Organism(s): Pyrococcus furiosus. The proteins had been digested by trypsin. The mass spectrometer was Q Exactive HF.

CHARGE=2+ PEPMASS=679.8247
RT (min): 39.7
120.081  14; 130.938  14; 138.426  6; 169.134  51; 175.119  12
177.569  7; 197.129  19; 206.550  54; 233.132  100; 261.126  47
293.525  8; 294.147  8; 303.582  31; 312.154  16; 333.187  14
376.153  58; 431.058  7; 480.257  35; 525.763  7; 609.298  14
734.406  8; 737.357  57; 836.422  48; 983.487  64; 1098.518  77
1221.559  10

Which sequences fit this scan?
M[+15.9949]LDFVQEFGTR (99%)

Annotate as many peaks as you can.
y1 at 175.119, y3 at 333.187, y4 at 480.257, y5 at 609.298, y6 at 737.357, y7 at 836.422, y8 at 983.487, y9 at 1098.518, b2 at 261.126, b3 at 376.153, b2-CH4SO at 197.129, b3-CH4SO at 312.154, a2 at 233.132, imm. F at 120.081

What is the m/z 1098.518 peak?
It is y9 at m/z 1098.518: the last 9 residues (DFVQEFGTR), charge 1+.

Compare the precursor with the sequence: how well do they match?
Error +0.9 ppm vs. calculated m/z 679.8241.

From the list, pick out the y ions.
y1, y3, y4, y5, y6, y7, y8 and y9.

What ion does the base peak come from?
The ion observed at m/z 233.132 is a2. It represents the first 2 residues (ML), charge 1+, minus CO.